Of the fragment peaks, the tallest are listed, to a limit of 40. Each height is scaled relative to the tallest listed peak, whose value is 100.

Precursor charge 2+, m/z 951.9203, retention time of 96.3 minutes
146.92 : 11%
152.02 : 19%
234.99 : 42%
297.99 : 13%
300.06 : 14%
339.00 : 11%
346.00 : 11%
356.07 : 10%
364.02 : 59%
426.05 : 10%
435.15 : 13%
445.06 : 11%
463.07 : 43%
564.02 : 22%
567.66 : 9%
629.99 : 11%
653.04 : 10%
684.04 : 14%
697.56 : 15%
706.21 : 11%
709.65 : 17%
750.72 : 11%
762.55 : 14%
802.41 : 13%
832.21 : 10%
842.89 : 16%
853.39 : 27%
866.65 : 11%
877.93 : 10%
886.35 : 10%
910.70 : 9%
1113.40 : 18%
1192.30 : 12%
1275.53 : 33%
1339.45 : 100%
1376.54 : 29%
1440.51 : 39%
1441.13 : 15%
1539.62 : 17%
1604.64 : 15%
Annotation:
146.92	y1
1113.40	y9
1339.45	y11
1440.51	y12
1539.62	y13
234.99	b2
364.02	b3
463.07	b4
564.02	b5
706.21	y6-H2O
346.00	b3-H2O
445.06	b4-H2O
435.15	a4
Match: SM(ox)EVTPEEM(ox)LDDAYLK (90%)
Modified residues: oxidation on M2 and oxidation on M9
Chemical formula: C80H127N17O32S2
Theoretical neutral mass: 1901.8274 Da
Error: -0.7 ppm
Backbone bonds with an ion: 6 of 15
Protein: Glutathione hydrolase proenzyme (ggt2b, Q0K812)
Protein positions: 318-333
Species: Cupriavidus necator
Neutral mass: 1901.826 Da
Order not shown by the fragments: S1-M2, P6-E7, E8-L15

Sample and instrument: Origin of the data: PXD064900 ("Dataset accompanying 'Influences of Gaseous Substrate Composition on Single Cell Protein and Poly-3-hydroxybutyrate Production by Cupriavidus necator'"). The material is from Cupriavidus necator H16. Experimental condition: strain: H16 (ATCC 17699); material: cell pellet; medium: defined minimal medium DSM 55 modified. Proteins were digested with trypsin. What were the spectra measured on? Orbitrap Fusion Lumos. The fragment scans are low resolution (about ±0.5 m/z).